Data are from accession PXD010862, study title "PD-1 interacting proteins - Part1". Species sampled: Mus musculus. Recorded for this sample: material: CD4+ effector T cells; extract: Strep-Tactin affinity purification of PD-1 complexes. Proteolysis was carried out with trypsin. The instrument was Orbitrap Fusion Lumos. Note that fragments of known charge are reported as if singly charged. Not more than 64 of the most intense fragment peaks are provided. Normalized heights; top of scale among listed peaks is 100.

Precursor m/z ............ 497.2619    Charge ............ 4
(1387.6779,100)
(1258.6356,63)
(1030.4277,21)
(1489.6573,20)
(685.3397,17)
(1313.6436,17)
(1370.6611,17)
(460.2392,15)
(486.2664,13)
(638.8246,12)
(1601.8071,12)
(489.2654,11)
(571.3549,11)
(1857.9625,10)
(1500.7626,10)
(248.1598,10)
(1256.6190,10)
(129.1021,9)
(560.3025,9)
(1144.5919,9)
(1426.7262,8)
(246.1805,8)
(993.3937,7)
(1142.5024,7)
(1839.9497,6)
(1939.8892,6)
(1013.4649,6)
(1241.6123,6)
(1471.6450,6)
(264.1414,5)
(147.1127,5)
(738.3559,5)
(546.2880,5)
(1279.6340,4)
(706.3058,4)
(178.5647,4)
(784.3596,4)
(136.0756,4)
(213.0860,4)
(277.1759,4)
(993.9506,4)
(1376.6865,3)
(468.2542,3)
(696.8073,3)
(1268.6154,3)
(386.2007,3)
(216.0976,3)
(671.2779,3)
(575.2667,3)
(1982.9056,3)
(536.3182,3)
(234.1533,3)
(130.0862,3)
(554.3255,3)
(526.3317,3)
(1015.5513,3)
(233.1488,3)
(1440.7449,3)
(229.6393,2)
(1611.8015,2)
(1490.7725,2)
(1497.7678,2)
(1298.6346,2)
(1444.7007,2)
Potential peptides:
1) [+57.0215]-AKQTLENERGELANEVK (confidence 0.85)
2) none of these (confidence 0.15)
PTMs: carbamidomethylation on the N-terminus
Elemental formula: C82H140N26O31
Theoretical neutral mass: 1985.0178 Da
Error: +0.4 ppm
Backbone bonds with an ion: 13 of 16
From protein: Myosin-9 (Myh9, Q8VDD5)
Organism: Mus musculus
Observed mass: 1985.018 Da
Residues the ladder does not order: K2-Q3, R9-E11
Marked peaks: 129.1021 is y_1-18, 130.0862 is y_1-17, 147.1127 is y_1, 246.1805 is y_2, 468.2542 is b_4-18, 486.2664 is b_4, 489.2654 is y_4, 560.3025 is y_5, 685.3397 is y_12-18^2, 1015.5513 is y_9, 1144.5919 is y_10, 1241.6123 is y_11-17, 1258.6356 is y_11, 1313.6436 is b_11, 1370.6611 is y_12-17, 1387.6779 is y_12, 1426.7262 is b_12, 1497.7678 is b_13, 1500.7626 is y_13, 1601.8071 is y_14, 1611.8015 is b_14, 1857.9625 is y_16